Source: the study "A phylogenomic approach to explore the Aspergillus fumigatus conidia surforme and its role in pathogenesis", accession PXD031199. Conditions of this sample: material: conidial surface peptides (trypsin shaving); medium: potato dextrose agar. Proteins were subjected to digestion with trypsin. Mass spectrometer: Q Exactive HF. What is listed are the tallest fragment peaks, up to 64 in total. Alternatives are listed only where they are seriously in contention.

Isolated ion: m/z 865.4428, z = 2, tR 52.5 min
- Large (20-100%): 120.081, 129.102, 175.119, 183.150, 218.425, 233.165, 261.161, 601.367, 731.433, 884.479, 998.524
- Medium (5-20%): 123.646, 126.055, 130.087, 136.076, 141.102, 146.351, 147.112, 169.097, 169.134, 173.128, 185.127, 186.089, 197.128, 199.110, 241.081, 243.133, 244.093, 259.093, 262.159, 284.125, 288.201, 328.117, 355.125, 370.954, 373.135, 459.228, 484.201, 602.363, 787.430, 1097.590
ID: FIEENVNPADAEILR (confident, 99%)
Calculated monoisotopic mass: 1728.8683 Da | Mass error: +1.6 ppm | Matched intensity: 63% | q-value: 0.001 | Precursor neutral mass: 1728.871 Da | Residues the ladder does not order: F1-I2, E3-N5, A9-D10, A11-I13
Annotation: {"immonium F": 120.081, "internal PA-CO": 141.102, "internal PA": 169.097, "y1": 175.119, "a2": 233.165, "internal EE-H2O": 241.081, "internal IE": 243.133, "internal EN": 244.093, "internal EE": 259.093, "b2": 261.161, "internal PAD": 284.125, "y2": 288.201, "internal EEN-H2O": 355.125, "internal EEN": 373.135, "internal PADAE": 484.201, "y5": 601.367, "y7": 787.430, "y8": 884.479, "y9": 998.524, "y10": 1097.590}